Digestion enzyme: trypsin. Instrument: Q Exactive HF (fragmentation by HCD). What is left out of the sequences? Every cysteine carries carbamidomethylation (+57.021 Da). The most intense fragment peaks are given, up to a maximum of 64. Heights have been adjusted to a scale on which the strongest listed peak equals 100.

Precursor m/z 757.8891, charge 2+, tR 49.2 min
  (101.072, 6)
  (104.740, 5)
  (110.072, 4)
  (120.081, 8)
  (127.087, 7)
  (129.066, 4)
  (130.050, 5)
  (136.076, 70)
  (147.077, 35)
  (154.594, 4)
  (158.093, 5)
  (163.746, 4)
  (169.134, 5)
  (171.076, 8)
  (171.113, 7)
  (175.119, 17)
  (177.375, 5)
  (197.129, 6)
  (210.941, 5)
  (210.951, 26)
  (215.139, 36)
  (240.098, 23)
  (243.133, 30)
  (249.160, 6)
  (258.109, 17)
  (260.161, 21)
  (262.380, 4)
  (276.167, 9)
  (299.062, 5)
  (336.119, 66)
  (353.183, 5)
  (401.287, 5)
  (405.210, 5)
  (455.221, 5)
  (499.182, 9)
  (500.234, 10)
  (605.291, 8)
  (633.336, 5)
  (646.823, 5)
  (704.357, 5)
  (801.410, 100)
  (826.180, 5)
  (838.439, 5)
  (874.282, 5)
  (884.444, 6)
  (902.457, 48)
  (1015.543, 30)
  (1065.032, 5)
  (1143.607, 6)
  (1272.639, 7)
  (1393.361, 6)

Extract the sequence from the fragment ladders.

The 2+ precursor ion, m/z 757.8891, has neutral mass 1513.764 Da.

For the y series, read from the C-terminus and start from water plus a proton (19.018):
y1 175.119: +156.101 = R
y2 276.167: +101.048 = T
y3 405.210: +129.043 = E
y5 605.291: +200.081 = possibly A + E (order not shown)
y6 704.357: +99.066 = V
y7 801.410: +97.053 = P
y8 902.457: +101.047 = T
y9 1015.543: +113.086 = L/I
y10 1143.607: +128.064 = Q
y11 1272.639: +129.032 = E
The last y ion falls 242.13 short of MH+, which corresponds to possibly E + L/I, or K + N (order not shown)

b series from the N-terminal end, starting value H+ (1.007):
b2 243.133: +242.126 = possibly E + L/I, or K + N (order not shown)
b4 500.234: +257.101 = possibly A + W, or C(+57.02) + P, or E + Q (order not shown)

Combined: [242.126 Da]EQLTPV[200.081 Da]ETR. These steps give only the mass of each gap. L = Leu or Ile.

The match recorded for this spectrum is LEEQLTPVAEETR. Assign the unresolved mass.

The gap of 242.126 is LE, calculated 242.127.
The gap of 200.081 is AE, calculated 200.080.
Whole peptide: calculated 1513.762 Da, measured 1513.764.

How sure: 0.99
Peak labels:
- y1+ +R, 175.119
- y2+ +T, 276.167
- y3+ +E, 405.210
- y5+ +AE, 605.291
- y6+ +V, 704.357
- y7+ +P, 801.410
- y8+ +T, 902.457
- y9+ +L, 1015.543
- y10+ +Q, 1143.607
- y11+ +E, 1272.639
- b2+ +LE, 243.133
- b4+ +EQ, 500.234
- y1-NH3+, 158.093
- y8-H2O+, 884.444
- a2+, 215.139
- internal PV-CO, 169.134
- internal VA, 171.113
- internal PV, 197.129
- internal EQ-H2O, 240.098
- internal EQ, 258.109
- imm. Q, 101.072